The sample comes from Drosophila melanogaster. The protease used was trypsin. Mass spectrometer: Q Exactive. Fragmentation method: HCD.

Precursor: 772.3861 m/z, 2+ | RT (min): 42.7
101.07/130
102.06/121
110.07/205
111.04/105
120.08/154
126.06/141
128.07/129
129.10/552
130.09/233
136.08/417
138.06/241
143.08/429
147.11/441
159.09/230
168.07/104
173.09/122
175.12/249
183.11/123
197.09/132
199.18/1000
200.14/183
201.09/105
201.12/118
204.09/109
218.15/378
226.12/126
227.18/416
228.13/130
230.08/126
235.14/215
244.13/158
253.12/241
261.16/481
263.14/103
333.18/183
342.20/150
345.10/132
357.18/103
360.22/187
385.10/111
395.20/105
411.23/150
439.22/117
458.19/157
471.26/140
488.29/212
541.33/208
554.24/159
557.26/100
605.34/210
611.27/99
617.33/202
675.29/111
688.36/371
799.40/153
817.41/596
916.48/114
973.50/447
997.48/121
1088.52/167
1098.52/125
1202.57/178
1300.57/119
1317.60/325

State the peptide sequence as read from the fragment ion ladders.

For the precursor at m/z 772.3861 in charge state 2+, the neutral mass is 1542.758 Da.

y series read C-terminus first; origin at water plus a proton (19.018):
y1 147.11: +128.09 = K
y2 261.16: +114.05 = N
y3 360.22: +99.06 = V
y4 488.29: +128.07 = Q
y5 617.33: +129.04 = E
y6 688.36: +71.03 = A
y7 817.41: +129.05 = E
y8 916.48: +99.07 = V
y9 973.50: +57.02 = G
y10 1088.52: +115.02 = D
y11 1202.57: +114.05 = N
y12 1317.60: +115.03 = D
From the last y ion to the whole peptide (MH+): 226.16 = a mass that would fit L/I + L/I

b series (read from the N-terminus; start 1.007, a proton):
b2 227.18: +226.17 = a mass that would fit L/I + L/I
b3 342.20: +115.02 = D

From these steps alone: <gap 226.17>DNDGVEAEQVNK.

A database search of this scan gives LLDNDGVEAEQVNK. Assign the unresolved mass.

LL accounts for the 226.17 gap (calc. 226.168).
Whole peptide: calculated 1542.753 Da, measured 1542.758.

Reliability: near certain
Matched peaks: 199.18 a2, 817.41 y7, 129.10 y1-H2O, 261.16 y2, 973.50 y9, 147.11 y1, 227.18 b2, 688.36 y6, 1317.60 y12, 130.09 y1-NH3, 488.29 y4, 617.33 y5, 360.22 y3, 200.14 int. QV-CO, 1202.57 y11, 1088.52 y10, 554.24 b5-NH3, 244.13 y2-NH3, 458.19 int. LDND, 799.40 y7-H2O, 342.20 b3, 471.26 y4-NH3, 345.10 int. DND, 101.07 imm(Q), 228.13 int. QV, 230.08 int. DN, 173.09 int. EA-CO, 102.06 imm(E), 1300.57 y12-NH3, 439.22 b4-NH3, 916.48 y8, 201.09 int. EA, 357.18 int. EQV, 611.27 b6-NH3